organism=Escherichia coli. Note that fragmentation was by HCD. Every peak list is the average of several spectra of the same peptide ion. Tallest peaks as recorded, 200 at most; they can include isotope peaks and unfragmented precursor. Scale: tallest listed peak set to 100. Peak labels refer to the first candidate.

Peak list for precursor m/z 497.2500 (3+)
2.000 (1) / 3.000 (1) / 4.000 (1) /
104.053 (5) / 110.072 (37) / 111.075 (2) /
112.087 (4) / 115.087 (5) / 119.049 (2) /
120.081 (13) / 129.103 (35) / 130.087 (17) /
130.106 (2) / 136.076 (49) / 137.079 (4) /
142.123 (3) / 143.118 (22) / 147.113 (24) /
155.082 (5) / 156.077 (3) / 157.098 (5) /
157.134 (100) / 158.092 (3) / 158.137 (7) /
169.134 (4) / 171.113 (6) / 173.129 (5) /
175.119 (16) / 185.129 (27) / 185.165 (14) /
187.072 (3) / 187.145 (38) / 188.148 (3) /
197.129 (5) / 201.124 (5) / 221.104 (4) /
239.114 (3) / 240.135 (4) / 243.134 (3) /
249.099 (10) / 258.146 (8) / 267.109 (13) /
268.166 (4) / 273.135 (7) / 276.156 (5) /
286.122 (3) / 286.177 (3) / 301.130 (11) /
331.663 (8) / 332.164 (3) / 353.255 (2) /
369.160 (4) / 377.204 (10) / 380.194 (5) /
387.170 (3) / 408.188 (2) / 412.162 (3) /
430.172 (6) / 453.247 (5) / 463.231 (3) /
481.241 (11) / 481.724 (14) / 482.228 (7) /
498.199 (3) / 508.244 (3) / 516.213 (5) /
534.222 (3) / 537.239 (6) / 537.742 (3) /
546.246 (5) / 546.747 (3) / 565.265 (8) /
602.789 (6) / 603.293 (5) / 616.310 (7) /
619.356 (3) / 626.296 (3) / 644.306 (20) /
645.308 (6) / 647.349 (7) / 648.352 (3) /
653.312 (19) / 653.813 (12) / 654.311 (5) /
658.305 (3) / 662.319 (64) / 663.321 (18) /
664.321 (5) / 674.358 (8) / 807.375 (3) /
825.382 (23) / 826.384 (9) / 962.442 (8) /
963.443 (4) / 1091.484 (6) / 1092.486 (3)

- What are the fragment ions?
  147.113 -> y1, 276.156 -> y2, 377.204 -> y3, 508.244 -> y4, 565.265 -> y5, 662.319 -> y6, 331.663 -> y6^2, 825.382 -> y7, 962.442 -> y8, 481.724 -> y8^2, 1091.484 -> y9, 546.246 -> y9^2, 602.789 -> y10^2, 653.312 -> y11^2, 185.129 -> b2, 286.177 -> b3, 129.103 -> y1-H2O, 130.087 -> y1-NH3, 258.146 -> y2-H2O, 644.306 -> y6-H2O, 807.375 -> y7-H2O, 537.239 -> y9-H2O^2, 268.166 -> b3-H2O, 647.349 -> b6-H2O, 157.134 -> a2, 155.082 -> int(PG), 239.114 -> int(EH-CO), 243.134 -> int(LE), 249.099 -> int(EH-H2O), 267.109 -> int(EH), 273.135 -> int(HY-CO), 286.122 -> int(PGM), 301.130 -> int(HY), 380.194 -> int(LEH), 387.170 -> int(PGMT), 412.162 -> int(EHY-H2O), 430.172 -> int(EHY), 481.241 -> int(TLEH), 516.213 -> int(PGMTE), 104.053 -> immonium M, 110.072 -> immonium H, 136.076 -> immonium Y, 111.075 -> immonium H M+1, 130.106 -> y1-H2O M+1, 137.079 -> immonium Y M+1, 158.137 -> a2 M+1, 332.164 -> y6^2 M+1, 482.228 -> y8^2 M+1, 537.742 -> y9-H2O^2 M+1, 546.747 -> y9^2 M+1, 603.293 -> y10^2 M+1, 645.308 -> y6-H2O M+1, 648.352 -> b6-H2O M+1, 653.813 -> y11^2 M+1, 654.311 -> y11^2 M+2, 663.321 -> y6 M+1, 664.321 -> y6 M+2, 826.384 -> y7 M+1, 963.443 -> y8 M+1, 1092.486 -> y9 M+1

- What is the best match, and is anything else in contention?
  {"ALTLEHYPGMTEK": 0.99}

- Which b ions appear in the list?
  b2 and b3.

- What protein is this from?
  Molybdopterin synthase catalytic subunit (moaE, P30749), residues 49 to 61.

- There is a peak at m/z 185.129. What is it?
  The m/z 185.129 peak is b2, meaning the first 2 residues (AL), charge 1+.